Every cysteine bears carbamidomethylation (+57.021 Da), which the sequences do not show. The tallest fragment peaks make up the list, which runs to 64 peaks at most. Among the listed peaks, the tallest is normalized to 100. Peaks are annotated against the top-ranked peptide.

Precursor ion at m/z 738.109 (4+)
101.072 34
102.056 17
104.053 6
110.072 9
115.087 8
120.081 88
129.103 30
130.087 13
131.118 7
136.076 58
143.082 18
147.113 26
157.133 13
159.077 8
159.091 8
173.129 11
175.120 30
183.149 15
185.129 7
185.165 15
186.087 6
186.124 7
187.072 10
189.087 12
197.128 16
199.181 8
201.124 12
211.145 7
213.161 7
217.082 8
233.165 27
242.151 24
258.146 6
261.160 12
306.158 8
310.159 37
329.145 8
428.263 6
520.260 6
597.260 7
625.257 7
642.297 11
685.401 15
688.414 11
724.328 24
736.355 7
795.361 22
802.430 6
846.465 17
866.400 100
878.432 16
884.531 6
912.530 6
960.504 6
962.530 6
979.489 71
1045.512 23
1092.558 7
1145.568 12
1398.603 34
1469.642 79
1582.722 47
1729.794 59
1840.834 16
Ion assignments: 147.113 y(1), 520.260 y(8) 2+, 642.297 y(10) 2+, 1398.603 y(11), 1469.642 y(12), 1582.722 y(13), 1729.794 y(14), 143.082 b(2), 625.257 b(6), 724.328 b(7), 795.361 b(8), 866.400 b(9), 979.489 b(10), 1092.558 b(11), 129.103 y(1)-H2O, 130.087 y(1)-NH3, 258.146 y(2)-H2O, 1840.834 y(15)-NH3, 115.087 a(2), 597.260 a(6), 157.133 AI-CO internal, 159.077 AD-CO internal, 185.129 AI internal, 187.072 AD internal, 189.087 ES-CO internal, 217.082 ES internal, 233.165 FL-CO internal, 242.151 LQ internal, 261.160 FL internal, 101.072 immonium Q, 102.056 immonium E, 110.072 immonium H, 120.081 immonium F
Candidates:
- AAESEHVAAILQFLADEDEFRTETEK, 99%
Elemental formula: C128H197N33O47; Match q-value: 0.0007; Neutral mass: 2948.407 Da; Residues whose order the peaks leave open: E3-H6, E17-D18, E19-E25

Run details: Sample origin: Trypanosoma brucei. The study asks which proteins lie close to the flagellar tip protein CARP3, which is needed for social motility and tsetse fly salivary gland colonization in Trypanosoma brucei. Recorded for this sample: material: cells; time: bloodstream form. Protease: trypsin. Source instrument: Q Exactive. Peaks come from MaxQuant's processed lists, in which most multiply charged fragments are given as 1+.